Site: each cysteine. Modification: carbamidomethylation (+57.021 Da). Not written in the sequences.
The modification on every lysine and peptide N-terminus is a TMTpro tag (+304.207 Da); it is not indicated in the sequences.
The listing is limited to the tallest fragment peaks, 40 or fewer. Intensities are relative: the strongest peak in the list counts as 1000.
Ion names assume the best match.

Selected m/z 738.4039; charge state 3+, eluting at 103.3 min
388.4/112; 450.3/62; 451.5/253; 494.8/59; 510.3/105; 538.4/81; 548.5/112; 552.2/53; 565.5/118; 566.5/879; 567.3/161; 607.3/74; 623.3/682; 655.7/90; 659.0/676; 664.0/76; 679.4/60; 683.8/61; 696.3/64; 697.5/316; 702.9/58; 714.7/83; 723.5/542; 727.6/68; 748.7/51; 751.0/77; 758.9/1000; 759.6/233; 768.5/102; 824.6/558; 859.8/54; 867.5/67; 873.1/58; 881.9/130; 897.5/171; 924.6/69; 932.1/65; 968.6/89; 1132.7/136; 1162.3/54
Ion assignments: y1 +K (451.5) | y2 +D (566.5) | y3 +M (697.5) | y4 +A (768.5) | y5 +E (897.5) | y6 +A (968.6) | b7++ (510.3) | b8 +L (1132.7) | b9++ +I (623.3) | b10++ +A (659.0) | b11++ +E (723.5) | b12++ +A (758.9) | b13++ +M (824.6) | b14++ +D (881.9) | y2-H2O (548.5) | y3-H2O (679.4) | b11-H2O++ (714.7) | b14-H2O++ (873.1) | y2 M+1 (567.3)
First choice: ADTQIGELIAEAMDK
Posterior probability: 0.99
Mods: only the fixed ones
Theoretical neutral mass: 2212.1906 Da
Precursor mass error: -0.3 ppm
Explained intensity: 79%
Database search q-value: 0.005
From protein: Chaperonin GroEL (groL, A0A5P2AT64)
Location: 152-166
Species: Streptomyces venezuelae
Neutral mass: 2212.190 Da
Termini: one end was not made by the enzyme

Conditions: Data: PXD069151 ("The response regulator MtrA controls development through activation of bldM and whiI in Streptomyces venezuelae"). The biological source of the sample is Streptomyces venezuelae. Conditions of this sample: strain: NRRL B-65442; material: mycelium from agar colonies; time: 5 days; mixed channels: wild type and mtrA deletion, each on MYM agar and R2YE agar; genome: NZ_CP018074.1. Enzyme used for proteolysis: trypsin. Data were collected with CID fragmentation on Orbitrap Eclipse. Fragment masses are of low resolution, good to about 0.5 m/z.